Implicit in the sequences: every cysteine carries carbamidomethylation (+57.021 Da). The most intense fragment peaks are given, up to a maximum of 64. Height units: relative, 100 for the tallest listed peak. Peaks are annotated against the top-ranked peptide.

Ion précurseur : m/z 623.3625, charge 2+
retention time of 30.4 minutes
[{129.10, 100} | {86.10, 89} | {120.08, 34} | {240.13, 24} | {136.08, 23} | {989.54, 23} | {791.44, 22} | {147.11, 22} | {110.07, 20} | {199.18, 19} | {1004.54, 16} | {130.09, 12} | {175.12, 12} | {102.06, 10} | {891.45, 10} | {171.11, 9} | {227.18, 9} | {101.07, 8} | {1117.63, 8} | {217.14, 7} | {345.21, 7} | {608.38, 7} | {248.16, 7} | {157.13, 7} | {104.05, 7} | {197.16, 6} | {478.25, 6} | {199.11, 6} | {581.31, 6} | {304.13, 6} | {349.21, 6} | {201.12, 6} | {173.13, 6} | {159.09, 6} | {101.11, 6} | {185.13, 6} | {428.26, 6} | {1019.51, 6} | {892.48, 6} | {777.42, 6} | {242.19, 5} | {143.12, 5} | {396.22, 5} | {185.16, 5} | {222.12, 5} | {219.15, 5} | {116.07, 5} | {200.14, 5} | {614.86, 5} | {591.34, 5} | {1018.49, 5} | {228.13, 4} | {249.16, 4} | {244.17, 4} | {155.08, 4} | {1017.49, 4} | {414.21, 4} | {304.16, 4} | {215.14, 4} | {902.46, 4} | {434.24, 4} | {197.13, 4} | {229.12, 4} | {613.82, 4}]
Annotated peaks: y1-18 129.10; imm L/I 86.10; y1 147.11; y8 1004.54; y1-17 130.09; imm E 102.06; y7 891.45; y9 1117.63; y2 248.16; y4 478.25; y3 349.21; imm W 159.09; a1 101.11; y6 777.42; b2 242.19; parent-17^2+ 614.86; y5 591.34; internal-LNW 414.21
Putative IDs:
- KLLNWIETTK (99%)
Mods: none
Monoisotopic mass: 1244.7129 Da
Matched intensity: 45%
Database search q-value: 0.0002
Protein: Peptidase S1 domain-containing protein (PMEA_00009776, A0AAU9WR14)
Location: 881-890
Measured neutral mass: 1244.710 Da

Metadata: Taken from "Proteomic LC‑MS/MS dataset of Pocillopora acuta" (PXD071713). Material from Pocillopora acuta was analysed. The study asks which coral proteins change at the onset of metamorphosis, from swimming planula to the metamorphosis-committed settler (stage 4). Pools of larvae from distinct brooding Pocillopora acuta parent colonies were sampled at both stages to consider maternal carry-over effects. Enzymatic digestion was performed using trypsin. Spectra were acquired by HCD fragmentation; the instrument was Q Exactive HF.